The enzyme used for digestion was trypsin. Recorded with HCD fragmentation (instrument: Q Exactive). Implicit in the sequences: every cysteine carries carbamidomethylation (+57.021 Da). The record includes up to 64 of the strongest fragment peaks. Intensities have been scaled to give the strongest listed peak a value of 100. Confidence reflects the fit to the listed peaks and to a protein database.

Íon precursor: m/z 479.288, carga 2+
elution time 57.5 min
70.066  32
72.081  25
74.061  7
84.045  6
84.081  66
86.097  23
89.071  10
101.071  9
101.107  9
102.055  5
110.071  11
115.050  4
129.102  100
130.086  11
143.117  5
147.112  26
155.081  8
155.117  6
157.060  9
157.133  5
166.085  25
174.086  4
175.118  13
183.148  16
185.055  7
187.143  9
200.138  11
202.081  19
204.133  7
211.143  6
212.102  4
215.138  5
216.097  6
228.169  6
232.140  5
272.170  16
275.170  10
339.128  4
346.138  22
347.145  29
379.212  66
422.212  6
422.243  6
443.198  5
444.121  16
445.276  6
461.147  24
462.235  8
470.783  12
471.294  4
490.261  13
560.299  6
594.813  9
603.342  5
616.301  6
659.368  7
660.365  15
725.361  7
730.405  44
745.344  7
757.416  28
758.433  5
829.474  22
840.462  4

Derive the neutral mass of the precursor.
Neutral mass: 956.561 Da; formula: (m/z − 1.00728) × 2.

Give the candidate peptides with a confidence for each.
{"KVAVDAVGAK": "confident"}

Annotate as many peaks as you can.
72.081 (immonium V), 84.081 (immonium K-NH3), 101.107 (a1), 129.102 (y1-H2O), 130.086 (y1-NH3), 147.112 (y1), 200.138 (y2-H2O), 211.143 (b2-NH3), 228.169 (b2), 275.170 (y3), 445.276 (y5), 560.299 (y6), 659.368 (y7), 730.405 (y8), 829.474 (y9)